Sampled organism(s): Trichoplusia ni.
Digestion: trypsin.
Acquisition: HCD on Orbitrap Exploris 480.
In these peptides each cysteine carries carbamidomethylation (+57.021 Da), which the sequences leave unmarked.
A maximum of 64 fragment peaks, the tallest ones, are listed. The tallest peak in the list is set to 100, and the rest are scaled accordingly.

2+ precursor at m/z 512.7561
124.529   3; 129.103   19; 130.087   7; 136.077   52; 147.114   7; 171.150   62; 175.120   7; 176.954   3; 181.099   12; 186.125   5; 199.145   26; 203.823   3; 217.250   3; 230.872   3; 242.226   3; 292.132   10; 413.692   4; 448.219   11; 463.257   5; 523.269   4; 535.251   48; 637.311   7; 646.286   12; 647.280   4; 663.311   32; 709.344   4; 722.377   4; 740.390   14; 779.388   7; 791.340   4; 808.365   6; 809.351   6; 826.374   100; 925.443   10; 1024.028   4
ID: VVYQSSGER
Est. probability: 99%
Other contenders: none in contention
Modifications: none
Chemical formula: C43H69N13O16
Cleavages seen: 6 of 8
Source protein: Unconventional myosin-Va isoform X1 (LOC113499869, A0A7E5W6V9)
Fragment annotation: 826.374 -> y7, 171.150 -> a2, 136.077 -> Y immonium, 535.251 -> y5, 663.311 -> y6, 199.145 -> b2, 646.286 -> y6-NH3, 448.219 -> y4, 292.132 -> int YQ, 925.443 -> y8, 175.120 -> y1, 809.351 -> y7-NH3, 808.365 -> y7-H2O, 413.692 -> y7²⁺